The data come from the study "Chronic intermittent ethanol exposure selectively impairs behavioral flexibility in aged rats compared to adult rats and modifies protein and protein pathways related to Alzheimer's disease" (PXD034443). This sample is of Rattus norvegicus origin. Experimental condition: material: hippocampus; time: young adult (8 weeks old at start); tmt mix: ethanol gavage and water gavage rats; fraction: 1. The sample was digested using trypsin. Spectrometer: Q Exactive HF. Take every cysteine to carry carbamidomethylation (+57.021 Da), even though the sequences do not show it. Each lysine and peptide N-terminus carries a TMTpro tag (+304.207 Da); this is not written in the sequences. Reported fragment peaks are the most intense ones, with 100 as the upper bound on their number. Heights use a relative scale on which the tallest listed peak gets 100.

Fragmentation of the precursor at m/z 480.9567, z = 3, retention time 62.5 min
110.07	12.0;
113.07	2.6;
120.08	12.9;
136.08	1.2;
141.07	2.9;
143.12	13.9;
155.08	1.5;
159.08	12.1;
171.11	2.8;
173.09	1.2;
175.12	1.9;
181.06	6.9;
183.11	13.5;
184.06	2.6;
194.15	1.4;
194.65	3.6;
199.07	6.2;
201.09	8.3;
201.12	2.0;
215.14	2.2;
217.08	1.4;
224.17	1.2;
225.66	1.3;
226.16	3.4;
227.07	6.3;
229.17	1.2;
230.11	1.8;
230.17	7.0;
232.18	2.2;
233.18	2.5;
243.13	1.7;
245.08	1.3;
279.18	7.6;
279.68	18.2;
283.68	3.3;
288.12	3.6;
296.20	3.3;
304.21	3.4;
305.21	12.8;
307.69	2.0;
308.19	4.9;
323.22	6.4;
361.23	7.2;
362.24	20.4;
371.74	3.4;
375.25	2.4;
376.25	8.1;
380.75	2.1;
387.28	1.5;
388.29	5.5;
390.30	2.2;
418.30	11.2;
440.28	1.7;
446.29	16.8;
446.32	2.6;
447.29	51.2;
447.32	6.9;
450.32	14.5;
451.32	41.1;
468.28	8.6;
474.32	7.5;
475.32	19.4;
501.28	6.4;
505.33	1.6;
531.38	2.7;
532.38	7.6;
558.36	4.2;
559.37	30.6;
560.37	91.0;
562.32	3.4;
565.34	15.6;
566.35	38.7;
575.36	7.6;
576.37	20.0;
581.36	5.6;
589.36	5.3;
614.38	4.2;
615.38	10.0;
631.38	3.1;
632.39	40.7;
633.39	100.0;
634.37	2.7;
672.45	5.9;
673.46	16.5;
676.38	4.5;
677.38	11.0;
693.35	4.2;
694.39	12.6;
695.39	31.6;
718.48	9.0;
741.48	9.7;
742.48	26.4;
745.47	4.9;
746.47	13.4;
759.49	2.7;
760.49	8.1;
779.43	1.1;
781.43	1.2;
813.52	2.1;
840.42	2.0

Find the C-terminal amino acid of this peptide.
Lysine [K].

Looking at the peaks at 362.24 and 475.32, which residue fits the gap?
It works out to 113.08, which fits leucine or isoleucine (L/I) (residue mass 113.08).

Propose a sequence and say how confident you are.
GITGIEDK
Assignment confidence: 99%

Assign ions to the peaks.
y1++ 226.16 | y2++ 283.68 | tag ion 305.21 | b1 362.24 | a2 447.32 | y1 451.32 | b2 475.32 | b3-H2O 558.36 | y2 566.35 | b3 576.37 | b4-H2O 615.38 | b4 633.39 | y3-H2O 677.38 | y3 695.39 | a5 718.48 | b5 746.47

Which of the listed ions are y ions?
y1, y2 and y3.

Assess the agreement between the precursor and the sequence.
Theoretical m/z = 480.9566, thus error = +0.1 ppm.

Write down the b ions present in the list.
b1, b2, b3, b4 and b5.